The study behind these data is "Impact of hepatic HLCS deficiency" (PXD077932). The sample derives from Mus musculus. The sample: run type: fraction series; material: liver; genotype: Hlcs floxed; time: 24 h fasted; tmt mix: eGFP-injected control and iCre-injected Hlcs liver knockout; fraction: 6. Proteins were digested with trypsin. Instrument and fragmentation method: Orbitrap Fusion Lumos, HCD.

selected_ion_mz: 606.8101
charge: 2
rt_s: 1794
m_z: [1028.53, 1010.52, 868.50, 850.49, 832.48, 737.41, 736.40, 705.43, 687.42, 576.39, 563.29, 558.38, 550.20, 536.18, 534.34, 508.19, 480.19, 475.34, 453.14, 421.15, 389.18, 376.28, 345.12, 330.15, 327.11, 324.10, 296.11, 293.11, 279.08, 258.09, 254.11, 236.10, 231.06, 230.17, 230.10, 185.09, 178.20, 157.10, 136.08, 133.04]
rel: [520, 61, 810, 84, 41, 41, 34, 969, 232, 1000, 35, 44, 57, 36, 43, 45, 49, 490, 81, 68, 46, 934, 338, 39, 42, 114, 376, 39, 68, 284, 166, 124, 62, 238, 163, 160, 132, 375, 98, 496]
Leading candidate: SPC[+57.0215]YETVK[+229.1629] 99%
Formula: C50[13C]4H86N11[15N]O17S
Theoretical neutral mass: 1211.6059 Da
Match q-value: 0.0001
Neutral mass: 1211.606 Da
Annotation:
  133.04 imm(C(cam))
  136.08 imm(Y)
  157.10 a2
  185.09 b2
  230.10 int. PC[+57.0215]-CO
  230.17 tag ion
  258.09 int. PC[+57.0215]
  293.11 int. YE
  296.11 int. C[+57.0215]Y-CO
  324.10 int. C[+57.0215]Y
  327.11 b3-H2O
  345.12 b3
  376.28 y1
  421.15 int. PC[+57.0215]Y
  453.14 int. C[+57.0215]YE
  475.34 y2
  480.19 a4
  508.19 b4
  550.20 int. PC[+57.0215]YE
  558.38 y3-H2O
  563.29 y7++
  576.39 y3
  687.42 y4-H2O
  705.43 y4
  850.49 y5-H2O
  868.50 y5
  1010.52 y6-H2O
  1028.53 y6